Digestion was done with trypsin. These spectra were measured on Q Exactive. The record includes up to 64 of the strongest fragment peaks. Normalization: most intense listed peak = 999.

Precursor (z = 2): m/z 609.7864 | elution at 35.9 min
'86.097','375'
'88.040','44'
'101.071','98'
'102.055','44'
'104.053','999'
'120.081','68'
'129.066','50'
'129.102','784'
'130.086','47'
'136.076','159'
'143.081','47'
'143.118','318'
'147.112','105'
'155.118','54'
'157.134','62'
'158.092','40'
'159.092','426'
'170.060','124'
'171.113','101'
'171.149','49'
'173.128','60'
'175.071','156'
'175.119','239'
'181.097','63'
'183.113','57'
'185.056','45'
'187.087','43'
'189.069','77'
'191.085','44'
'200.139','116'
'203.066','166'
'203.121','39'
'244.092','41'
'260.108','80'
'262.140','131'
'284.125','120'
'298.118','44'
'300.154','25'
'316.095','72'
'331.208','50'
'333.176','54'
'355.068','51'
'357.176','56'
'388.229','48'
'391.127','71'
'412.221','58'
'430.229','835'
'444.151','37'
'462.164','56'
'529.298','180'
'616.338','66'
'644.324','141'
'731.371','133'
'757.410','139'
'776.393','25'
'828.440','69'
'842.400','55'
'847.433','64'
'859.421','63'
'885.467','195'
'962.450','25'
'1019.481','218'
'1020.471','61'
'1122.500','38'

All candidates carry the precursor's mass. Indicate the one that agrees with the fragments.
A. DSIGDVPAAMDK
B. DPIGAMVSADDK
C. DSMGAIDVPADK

Choose C, DSMGAIDVPADK.

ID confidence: high, 99%
Annotated peaks: imm(L/I) (86.097), a1 (88.040), internal GA-CO (101.071), imm(M) (104.053), internal GA (129.066), y1-H2O (129.102), y1-NH3 (130.086), y1 (147.112), a2 (175.071), b2-H2O (185.056), internal MG (189.069), b2 (203.066), internal MGA (260.108), y2 (262.140), internal PAD (284.125), internal AID (300.154), b3-H2O (316.095), y3 (333.176), internal GAID (357.176), b4 (391.127), y4-H2O (412.221), y4 (430.229), b5-H2O (444.151), b5 (462.164), y5 (529.298), y6 (644.324), y7 (757.410), y8 (828.440), y9 (885.467)